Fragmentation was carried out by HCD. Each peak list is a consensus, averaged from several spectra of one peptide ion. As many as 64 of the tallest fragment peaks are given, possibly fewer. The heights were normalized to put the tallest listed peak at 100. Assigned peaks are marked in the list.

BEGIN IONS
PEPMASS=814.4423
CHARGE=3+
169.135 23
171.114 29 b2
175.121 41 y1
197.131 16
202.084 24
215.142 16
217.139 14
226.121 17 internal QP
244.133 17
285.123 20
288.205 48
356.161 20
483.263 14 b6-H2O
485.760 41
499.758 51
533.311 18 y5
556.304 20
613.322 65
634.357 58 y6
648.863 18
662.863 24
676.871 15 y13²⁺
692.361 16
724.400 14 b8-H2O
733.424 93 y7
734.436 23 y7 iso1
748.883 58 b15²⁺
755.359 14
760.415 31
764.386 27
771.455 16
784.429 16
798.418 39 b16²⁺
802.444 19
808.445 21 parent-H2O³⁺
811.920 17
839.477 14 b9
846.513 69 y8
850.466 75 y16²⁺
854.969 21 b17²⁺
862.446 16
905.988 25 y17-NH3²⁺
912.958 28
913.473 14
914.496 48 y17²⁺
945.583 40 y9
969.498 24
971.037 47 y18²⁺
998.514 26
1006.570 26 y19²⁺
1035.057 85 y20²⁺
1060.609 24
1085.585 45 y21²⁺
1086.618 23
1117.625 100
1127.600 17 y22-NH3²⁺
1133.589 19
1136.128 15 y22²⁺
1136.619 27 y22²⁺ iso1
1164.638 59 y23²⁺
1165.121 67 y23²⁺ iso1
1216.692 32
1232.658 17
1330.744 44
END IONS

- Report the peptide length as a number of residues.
  The peptide has 24 residues.

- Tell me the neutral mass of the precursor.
  2440.305 Da, the result of (m/z minus 1.00728) times 3.

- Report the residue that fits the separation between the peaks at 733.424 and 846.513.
  The interval measures 113.089 and matches leucine or isoleucine (L/I), residue mass 113.084.

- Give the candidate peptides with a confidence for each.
  1. IGTTGAIQPHINVGDVLVTTASVR plus a sodium ion in place of a proton (+21.982 Da), site not determined, probability 99%